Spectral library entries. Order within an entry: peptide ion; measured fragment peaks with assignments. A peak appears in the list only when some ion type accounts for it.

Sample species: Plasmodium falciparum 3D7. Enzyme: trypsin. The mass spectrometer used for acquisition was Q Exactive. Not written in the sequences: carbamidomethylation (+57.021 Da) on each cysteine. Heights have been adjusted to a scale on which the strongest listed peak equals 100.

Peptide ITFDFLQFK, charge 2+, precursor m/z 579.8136
#1 Mz 84.046 Int 2 [immonium Q-17]
#2 Mz 84.082 Int 4 [immonium K-17]
#3 Mz 86.098 Int 100 [immonium L/I]
#4 Mz 101.073 Int 3 [immonium Q]
#5 Mz 120.083 Int 27 [immonium F]
#6 Mz 129.104 Int 5 [y1-18]
#7 Mz 130.088 Int 3 [y1-17]
#8 Mz 147.115 Int 5 [y1]
#9 Mz 187.147 Int 21 [a2]
#10 Mz 197.131 Int 4 [b2-18]
#11 Mz 215.142 Int 9 [b2]
#12 Mz 233.168 Int 2 [internal-FL-28]
#13 Mz 235.111 Int 3 [internal-FD-28]
#14 Mz 242.153 Int 3 [internal-LQ]
#15 Mz 261.163 Int 2 [internal-FL]
#16 Mz 263.106 Int 8 [internal-FD]
#17 Mz 276.138 Int 2 [internal-QF]
#18 Mz 294.185 Int 7 [y2]
#19 Mz 344.202 Int 1 [b3-18]
#20 Mz 364.155 Int 3 [internal-TFD]
#21 Mz 376.192 Int 3 [internal-DFL]
#22 Mz 389.224 Int 3 [internal-FLQ]
#23 Mz 404.235 Int 4 [y3-18]
#24 Mz 410.177 Int 7 [internal-FDF]
#25 Mz 422.246 Int 5 [y3]
#26 Mz 504.253 Int 1 [internal-DFLQ]
#27 Mz 511.226 Int 1 [internal-TFDF]
#28 Mz 523.263 Int 2 [internal-FDFL]
#29 Mz 535.332 Int 4 [y4]
#30 Mz 606.301 Int 1 [b5-18]
#31 Mz 682.402 Int 7 [y5]
#32 Mz 797.430 Int 6 [y6]
#33 Mz 944.501 Int 8 [y7]
#34 Mz 1045.551 Int 4 [y8]
Chance of being right: 99%